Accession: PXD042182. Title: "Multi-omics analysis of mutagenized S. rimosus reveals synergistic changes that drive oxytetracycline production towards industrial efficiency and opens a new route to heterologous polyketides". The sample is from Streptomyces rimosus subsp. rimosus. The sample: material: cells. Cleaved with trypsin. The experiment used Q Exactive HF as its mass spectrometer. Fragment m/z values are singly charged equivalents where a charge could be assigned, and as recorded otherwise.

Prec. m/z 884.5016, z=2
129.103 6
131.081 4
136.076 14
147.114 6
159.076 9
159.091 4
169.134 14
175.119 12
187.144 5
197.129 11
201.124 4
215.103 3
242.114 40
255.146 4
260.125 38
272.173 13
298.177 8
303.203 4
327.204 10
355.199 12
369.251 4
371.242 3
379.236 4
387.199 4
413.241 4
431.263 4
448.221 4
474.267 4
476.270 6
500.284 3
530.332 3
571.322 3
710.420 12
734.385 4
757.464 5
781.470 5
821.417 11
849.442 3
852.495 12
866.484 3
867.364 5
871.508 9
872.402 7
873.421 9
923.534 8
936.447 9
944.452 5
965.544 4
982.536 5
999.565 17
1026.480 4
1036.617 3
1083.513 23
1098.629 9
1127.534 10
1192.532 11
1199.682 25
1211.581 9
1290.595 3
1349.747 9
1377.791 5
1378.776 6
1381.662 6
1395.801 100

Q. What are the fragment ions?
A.
| m/z | ion |
|---|---|
| 129.103 | y1-H2O |
| 131.081 | a2 |
| 147.114 | y1 |
| 159.076 | b2 |
| 169.134 | int. PV-CO |
| 197.129 | int. PV |
| 201.124 | int. VT |
| 242.114 | b3-H2O |
| 260.125 | b3 |
| 298.177 | int. PVT |
| 303.203 | y3 |
| 327.204 | int. NLV |
| 355.199 | b4-H2O |
| 431.263 | y4 |
| 500.284 | y9++ |
| 530.332 | y5 |
| 757.464 | y7 |
| 871.508 | y8 |
| 982.536 | y9-NH3 |
| 999.565 | y9 |
| 1098.629 | y10 |
| 1199.682 | y11 |
| 1377.791 | y13-H2O |
| 1378.776 | y13-NH3 |
| 1395.801 | y13 |

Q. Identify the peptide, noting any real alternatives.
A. SATIPVTVQNNLVQGVK
Match probability: 0.99

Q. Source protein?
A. Secreted protein (SRIMR7_19635, A0ABY3Z7E8), residues 595 to 611.

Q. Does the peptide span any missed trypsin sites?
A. None present.

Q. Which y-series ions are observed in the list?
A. y1, y3, y4, y5, y7, y8, y9, y10, y11 and y13.